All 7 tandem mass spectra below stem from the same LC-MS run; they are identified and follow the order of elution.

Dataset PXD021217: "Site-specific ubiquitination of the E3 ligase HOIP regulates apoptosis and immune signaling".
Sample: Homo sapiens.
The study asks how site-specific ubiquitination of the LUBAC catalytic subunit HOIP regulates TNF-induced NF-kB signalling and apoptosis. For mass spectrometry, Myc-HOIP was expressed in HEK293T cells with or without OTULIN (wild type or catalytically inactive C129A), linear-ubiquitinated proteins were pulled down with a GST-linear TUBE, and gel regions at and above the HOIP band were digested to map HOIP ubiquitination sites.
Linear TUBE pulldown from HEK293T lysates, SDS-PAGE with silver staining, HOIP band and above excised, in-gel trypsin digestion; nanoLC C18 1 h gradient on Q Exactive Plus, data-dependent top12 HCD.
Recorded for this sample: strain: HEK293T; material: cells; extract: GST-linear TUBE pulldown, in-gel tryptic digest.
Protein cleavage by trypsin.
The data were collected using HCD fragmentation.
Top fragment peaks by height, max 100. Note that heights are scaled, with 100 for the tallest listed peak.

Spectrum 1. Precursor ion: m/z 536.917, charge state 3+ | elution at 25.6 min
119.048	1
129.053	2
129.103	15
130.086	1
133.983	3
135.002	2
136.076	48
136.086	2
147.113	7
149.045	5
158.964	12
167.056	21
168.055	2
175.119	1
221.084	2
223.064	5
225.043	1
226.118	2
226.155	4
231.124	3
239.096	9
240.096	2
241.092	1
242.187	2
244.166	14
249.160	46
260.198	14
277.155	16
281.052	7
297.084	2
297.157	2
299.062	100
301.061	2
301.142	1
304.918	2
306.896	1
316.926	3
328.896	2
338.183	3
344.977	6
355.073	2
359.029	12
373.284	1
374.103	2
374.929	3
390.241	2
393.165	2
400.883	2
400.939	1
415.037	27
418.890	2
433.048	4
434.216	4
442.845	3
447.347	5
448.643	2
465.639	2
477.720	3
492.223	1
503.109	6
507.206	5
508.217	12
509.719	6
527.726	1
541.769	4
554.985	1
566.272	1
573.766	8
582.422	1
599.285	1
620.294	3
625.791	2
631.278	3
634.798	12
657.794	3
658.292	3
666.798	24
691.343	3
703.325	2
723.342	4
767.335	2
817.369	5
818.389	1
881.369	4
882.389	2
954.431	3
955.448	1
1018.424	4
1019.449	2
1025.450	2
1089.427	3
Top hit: YIADKHNM[+15.9949]LGGC[+45.9877]PK
Chance of being right: 90%
Protein: Glutathione S-transferase class-mu 26 kDa isozyme (P08515) | Protein positions: 74-87
Peak identities:
147.113  y1
244.166  y2
393.165  y3
507.206  y5
620.294  y6
881.369  y8
1018.424  y9
509.719  y9^2
573.766  y10^2
631.278  y11^2
666.798  y12^2
723.342  y13^2
277.155  b2
129.103  y1-18
130.086  y1-17
226.155  y2-18
703.325  y7-64
817.369  y8-64
954.431  y9-64
477.720  y9-64^2
541.769  y10-64^2
634.798  y12-64^2
657.794  y12-18^2
691.343  y13-64^2
249.160  a2
136.076  Y immonium
658.292  y12-18^2 isotope

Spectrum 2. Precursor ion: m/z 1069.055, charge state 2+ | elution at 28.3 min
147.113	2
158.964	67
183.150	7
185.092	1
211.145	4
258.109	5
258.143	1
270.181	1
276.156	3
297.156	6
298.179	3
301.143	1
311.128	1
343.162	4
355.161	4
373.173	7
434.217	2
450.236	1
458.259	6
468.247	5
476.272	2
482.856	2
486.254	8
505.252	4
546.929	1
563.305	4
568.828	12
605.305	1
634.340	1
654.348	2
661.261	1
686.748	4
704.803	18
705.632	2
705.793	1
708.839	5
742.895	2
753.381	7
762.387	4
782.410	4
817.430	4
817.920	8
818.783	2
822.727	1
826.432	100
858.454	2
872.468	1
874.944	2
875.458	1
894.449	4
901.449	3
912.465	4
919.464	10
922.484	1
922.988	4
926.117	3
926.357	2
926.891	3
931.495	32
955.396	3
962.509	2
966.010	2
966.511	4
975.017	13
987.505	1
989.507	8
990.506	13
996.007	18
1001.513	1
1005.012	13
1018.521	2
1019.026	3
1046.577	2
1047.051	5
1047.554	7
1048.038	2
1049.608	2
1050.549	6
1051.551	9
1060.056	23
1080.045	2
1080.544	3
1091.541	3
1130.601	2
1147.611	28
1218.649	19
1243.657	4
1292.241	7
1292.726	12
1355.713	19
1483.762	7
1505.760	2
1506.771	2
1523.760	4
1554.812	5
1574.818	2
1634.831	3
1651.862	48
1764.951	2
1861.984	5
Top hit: TSSPIPAQHAPRPYASSLEK
Chance of being right: 99%
Protein: E3 ubiquitin-protein ligase RNF31 (RNF31, Q96EP0) | Protein positions: 435-454
Peak identities:
147.113  y1
276.156  y2
476.272  y4
563.305  y5
634.340  y6
894.449  y8
1050.549  y9
1147.611  y10
1218.649  y11
1355.713  y12
1483.762  y13
1554.812  y14
1651.862  y15
826.432  y15^2
1764.951  y16
975.017  y18^2
1018.521  y19^2
373.173  b4
486.254  b5
654.348  b7
782.410  b8
919.464  b9
990.506  b10
1243.657  b12
1574.818  b15
874.944  b17^2
1861.984  b18
931.495  b18^2
996.007  b19^2
258.143  y2-18
458.259  y4-18
1130.601  y10-17
1634.831  y15-17
817.430  y15-18^2
817.920  y15-17^2
922.988  y17-17^2
966.010  y18-18^2
966.511  y18-17^2
258.109  b3-18
355.161  b4-18
468.247  b5-18
901.449  b9-18
922.484  b18-18^2
987.505  b19-17^2
962.509  a10
1060.056  precursor-18^2
183.150  internal-PI-28
185.092  internal-SP
211.145  internal-PI
297.156  internal-PAQ
298.179  internal-SPI
434.217  internal-PAQH
505.252  internal-PAQHA
1019.026  y19^2 isotope

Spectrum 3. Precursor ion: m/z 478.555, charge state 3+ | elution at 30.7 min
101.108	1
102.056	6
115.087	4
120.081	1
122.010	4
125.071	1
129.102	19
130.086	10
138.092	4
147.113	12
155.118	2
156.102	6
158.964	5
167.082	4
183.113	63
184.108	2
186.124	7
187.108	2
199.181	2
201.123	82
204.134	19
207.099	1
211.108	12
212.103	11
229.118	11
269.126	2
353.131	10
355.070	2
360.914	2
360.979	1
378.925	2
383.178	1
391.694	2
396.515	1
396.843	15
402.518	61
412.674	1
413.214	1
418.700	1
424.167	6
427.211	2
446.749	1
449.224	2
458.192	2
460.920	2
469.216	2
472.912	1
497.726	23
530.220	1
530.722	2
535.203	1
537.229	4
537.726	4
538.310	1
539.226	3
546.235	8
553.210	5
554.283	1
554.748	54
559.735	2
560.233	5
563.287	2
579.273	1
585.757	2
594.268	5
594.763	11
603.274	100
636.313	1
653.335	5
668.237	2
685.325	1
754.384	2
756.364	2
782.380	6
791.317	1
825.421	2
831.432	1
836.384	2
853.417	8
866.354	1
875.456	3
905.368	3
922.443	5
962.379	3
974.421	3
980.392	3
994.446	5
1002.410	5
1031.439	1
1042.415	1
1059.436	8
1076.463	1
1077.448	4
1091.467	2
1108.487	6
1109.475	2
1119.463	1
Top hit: EVPNGLRDEAC[+45.9877]GK
Chance of being right: 90%
Protein: E3 ubiquitin-protein ligase RNF31 (RNF31, Q96EP0) | Protein positions: 976-988
Peak identities:
147.113  y1
204.134  y2
353.131  y3
424.167  y4
553.210  y5
668.237  y6
412.674  y7^2
469.216  y8^2
994.446  y9
497.726  y9^2
1108.487  y10
554.748  y10^2
603.274  y11^2
402.518  y11^3
229.118  b2
129.102  y1-18
130.086  y1-17
186.124  y2-18
187.108  y2-17
535.203  y5-18
1091.467  y10-17
546.235  y10-17^2
594.268  y11-18^2
594.763  y11-17^2
211.108  b2-18
102.056  a1
201.123  a2
184.108  internal-PN-28
212.103  internal-PN
269.126  internal-PNG
538.310  internal-PNGLR
653.335  internal-PNGLRD
101.108  K immonium

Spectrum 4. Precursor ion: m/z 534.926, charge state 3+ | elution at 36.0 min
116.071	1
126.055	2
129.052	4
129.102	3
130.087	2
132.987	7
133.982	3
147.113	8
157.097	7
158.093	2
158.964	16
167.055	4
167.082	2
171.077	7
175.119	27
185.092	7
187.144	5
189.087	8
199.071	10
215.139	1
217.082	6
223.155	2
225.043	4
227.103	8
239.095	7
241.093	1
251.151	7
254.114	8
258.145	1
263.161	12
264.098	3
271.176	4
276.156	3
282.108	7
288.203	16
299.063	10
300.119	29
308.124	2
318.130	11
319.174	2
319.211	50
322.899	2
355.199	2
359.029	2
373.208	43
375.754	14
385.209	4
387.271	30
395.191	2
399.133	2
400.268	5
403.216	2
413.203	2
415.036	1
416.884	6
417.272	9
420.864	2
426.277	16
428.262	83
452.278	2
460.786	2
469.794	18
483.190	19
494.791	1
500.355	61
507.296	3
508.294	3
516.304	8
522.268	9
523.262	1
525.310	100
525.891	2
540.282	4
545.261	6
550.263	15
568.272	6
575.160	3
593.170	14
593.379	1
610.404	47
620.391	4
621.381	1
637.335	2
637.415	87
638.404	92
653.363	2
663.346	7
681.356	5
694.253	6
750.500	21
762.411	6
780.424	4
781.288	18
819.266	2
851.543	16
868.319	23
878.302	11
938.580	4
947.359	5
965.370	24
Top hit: RLSAPLPSSC[+45.9877]GDPEK
Chance of being right: 90%
Protein: E3 ubiquitin-protein ligase RNF31 (RNF31, Q96EP0) | Protein positions: 464-478
Peak identities:
147.113  y1
276.156  y2
373.208  y3
545.261  y5
694.253  y6
781.288  y7
868.319  y8
965.370  y9
483.190  y9^2
428.262  b4
525.310  b5
263.161  b5^2
638.404  b6
129.102  y1-18
130.087  y1-17
258.145  y2-18
355.199  y3-18
947.359  y9-18
508.294  b5-17
620.391  b6-18
400.268  a4
610.404  a6
385.209  internal-LPSS
593.170  internal-PSSC[+45.9877]GD

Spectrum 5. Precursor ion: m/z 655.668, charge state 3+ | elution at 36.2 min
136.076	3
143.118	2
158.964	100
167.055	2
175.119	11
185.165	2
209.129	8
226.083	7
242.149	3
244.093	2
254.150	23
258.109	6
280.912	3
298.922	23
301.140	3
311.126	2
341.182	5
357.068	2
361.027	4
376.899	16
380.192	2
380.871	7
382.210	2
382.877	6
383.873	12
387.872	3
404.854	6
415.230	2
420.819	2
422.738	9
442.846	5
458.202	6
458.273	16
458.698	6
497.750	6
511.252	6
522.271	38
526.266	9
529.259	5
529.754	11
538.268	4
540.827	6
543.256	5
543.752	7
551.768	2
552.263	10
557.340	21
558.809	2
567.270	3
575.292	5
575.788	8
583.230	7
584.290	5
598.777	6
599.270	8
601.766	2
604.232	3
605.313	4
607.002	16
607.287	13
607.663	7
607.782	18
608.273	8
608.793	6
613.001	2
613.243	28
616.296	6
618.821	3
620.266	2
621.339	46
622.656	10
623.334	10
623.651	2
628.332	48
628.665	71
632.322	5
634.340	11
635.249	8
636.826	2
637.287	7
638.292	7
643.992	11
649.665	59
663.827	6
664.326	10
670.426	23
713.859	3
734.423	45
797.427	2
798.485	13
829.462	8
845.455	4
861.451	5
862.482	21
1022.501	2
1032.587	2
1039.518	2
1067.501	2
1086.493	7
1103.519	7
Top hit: QDKM[+15.9949]REEGLQLVSM[+15.9949]IR
Chance of being right: 90%
Protein: E3 ubiquitin-protein ligase RNF31 (RNF31, Q96EP0) | Protein positions: 481-496
Peak identities:
175.119  y1
522.271  y4
621.339  y5
734.423  y6
862.482  y7
1032.587  y9
861.451  y14^2
244.093  b2
1103.519  b9
552.263  b9^2
616.296  b10^2
458.273  y4-64
557.340  y5-64
670.426  y6-64
798.485  y7-64
845.455  y7-17
422.738  y7-18^2
829.462  y14-64^2
226.083  b2-18
458.202  b7-18^2
458.698  b7-17^2
1039.518  b9-64
1086.493  b9-17
543.256  b9-18^2
543.752  b9-17^2
607.287  b10-18^2
607.782  b10-17^2
663.827  b11-18^2
664.326  b11-17^2
713.859  b12-17^2
634.340  precursor-64^3
649.665  precursor-18^3

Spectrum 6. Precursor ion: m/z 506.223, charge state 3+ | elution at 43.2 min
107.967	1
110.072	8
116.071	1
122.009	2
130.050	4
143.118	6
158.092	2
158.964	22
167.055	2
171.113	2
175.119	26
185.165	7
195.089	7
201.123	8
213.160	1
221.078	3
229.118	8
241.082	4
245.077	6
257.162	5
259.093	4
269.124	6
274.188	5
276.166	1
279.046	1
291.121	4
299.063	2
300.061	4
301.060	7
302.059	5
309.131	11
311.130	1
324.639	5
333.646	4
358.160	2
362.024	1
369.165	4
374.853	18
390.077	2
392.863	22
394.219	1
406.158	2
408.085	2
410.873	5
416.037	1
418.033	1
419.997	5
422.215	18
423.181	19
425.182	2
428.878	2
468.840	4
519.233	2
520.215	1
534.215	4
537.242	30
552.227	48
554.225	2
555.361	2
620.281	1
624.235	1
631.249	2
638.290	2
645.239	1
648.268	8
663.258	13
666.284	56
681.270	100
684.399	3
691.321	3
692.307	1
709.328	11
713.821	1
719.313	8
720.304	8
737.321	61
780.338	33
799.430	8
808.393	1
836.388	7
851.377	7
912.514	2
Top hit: HGNLDEAVEEC[+45.9877]VR
Chance of being right: 90%
Protein: E3 ubiquitin-protein ligase RNF31 (RNF31, Q96EP0) | Protein positions: 562-574
Peak identities:
175.119  y1
274.188  y2
423.181  y3
552.227  y4
681.270  y5
780.338  y6
851.377  y7
195.089  b2
309.131  b3
422.215  b4
537.242  b5
269.124  b5^2
666.284  b6
333.646  b6^2
737.321  b7
369.165  b7^2
836.388  b8
158.092  y1-17
257.162  y2-17
406.158  y3-17
534.215  y4-18
663.258  y5-18
291.121  b3-18
519.233  b5-18
520.215  b5-17
648.268  b6-18
324.639  b6-18^2
719.313  b7-18
394.219  a4
638.290  a6
709.328  a7
808.393  a8
143.118  internal-AV-28
171.113  internal-AV
201.123  internal-LD-28
229.118  internal-LD
241.082  internal-EE-18
245.077  internal-DE
259.093  internal-EE
279.046  internal-EC[+45.9877]
358.160  internal-LDE
110.072  H immonium

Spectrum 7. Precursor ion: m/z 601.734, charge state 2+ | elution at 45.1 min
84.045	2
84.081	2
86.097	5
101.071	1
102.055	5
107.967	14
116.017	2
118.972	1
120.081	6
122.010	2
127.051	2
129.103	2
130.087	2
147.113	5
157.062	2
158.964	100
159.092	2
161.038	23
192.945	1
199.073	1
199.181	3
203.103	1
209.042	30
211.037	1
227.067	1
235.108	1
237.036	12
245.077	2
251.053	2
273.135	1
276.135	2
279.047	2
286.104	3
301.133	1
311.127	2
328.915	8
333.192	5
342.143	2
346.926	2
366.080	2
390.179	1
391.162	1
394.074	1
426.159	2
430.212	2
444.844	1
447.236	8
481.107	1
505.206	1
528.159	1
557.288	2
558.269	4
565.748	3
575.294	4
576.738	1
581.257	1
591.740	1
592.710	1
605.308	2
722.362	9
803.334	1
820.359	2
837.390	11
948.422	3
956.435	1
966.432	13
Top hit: SC[+45.9877]EDFQNWK
Chance of being right: 90%
Protein: E3 ubiquitin-protein ligase RNF31 (RNF31, Q96EP0) | Protein positions: 840-848
Peak identities:
147.113  y1
333.192  y2
447.236  y3
575.294  y4
722.362  y5
837.390  y6
966.432  y7
237.036  b2
366.080  b3
481.107  b4
129.103  y1-18
130.087  y1-17
430.212  y3-17
558.269  y4-17
820.359  y6-17
948.422  y7-18
209.042  a2
390.179  internal-FQN
391.162  internal-DFQ
394.074  internal-C[+45.9877]ED
505.206  internal-DFQN
84.045  E-18 immonium
84.081  K-17 immonium
101.071  Q immonium
102.055  E immonium
120.081  F immonium
159.092  W immonium